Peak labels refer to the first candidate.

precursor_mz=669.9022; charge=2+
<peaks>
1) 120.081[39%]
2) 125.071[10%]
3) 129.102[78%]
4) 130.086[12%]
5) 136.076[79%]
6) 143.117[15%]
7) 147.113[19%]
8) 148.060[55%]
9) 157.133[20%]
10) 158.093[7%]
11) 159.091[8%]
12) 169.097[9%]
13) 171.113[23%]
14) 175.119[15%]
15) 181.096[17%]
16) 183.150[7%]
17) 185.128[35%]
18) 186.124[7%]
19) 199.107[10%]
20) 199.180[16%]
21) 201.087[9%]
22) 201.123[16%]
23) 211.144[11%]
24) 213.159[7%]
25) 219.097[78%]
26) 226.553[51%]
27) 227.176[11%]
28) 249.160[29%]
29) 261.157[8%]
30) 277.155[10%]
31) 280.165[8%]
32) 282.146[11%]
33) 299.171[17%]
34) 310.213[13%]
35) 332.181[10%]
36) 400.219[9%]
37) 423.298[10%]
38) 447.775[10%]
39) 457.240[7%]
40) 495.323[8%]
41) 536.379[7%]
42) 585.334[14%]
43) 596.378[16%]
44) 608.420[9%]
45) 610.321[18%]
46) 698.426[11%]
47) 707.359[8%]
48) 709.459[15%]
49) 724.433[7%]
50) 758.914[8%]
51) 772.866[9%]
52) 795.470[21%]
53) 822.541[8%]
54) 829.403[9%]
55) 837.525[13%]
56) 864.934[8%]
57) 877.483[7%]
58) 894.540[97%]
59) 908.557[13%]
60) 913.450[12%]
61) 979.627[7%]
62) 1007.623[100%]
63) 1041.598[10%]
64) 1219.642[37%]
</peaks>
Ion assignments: 148.06 (y_1+), 219.10 (y_2+), 332.18 (y_3+), 171.11 (b_2+), 299.17 (b_3+), 400.22 (b_4+), 457.24 (b_5+), 585.33 (b_6+), 795.47 (b_8+), 894.54 (b_9+), 447.78 (b_9++), 1007.62 (b_10+), 596.38 (b_12++), 201.09 (y_2-H2O+), 282.15 (b_3-NH3+), 143.12 (a_2+), 979.63 (a_10+), 310.21 (internal-PLV), 423.30 (internal-PLVI), 536.38 (internal-PLVII)
Putative IDs: {"VAQTGKPLVIIAE": "99%"}
PTMs: none
Calculated monoisotopic mass: 1337.7919 Da
Mass error: -1.5 ppm
Intensity explained: 41%
Species: Fervidobacterium pennivorans
Order not fixed by the main ion series: V1-A2, P7-L8

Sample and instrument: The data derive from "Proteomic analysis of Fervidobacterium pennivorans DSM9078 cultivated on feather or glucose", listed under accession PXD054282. The sample was sourced from Fervidobacterium pennivorans DSM 9078. The sample: strain: DSM 9078; genome: CP003260. Peptides were produced with trypsin as the protease. Spectra from Orbitrap Exploris 480.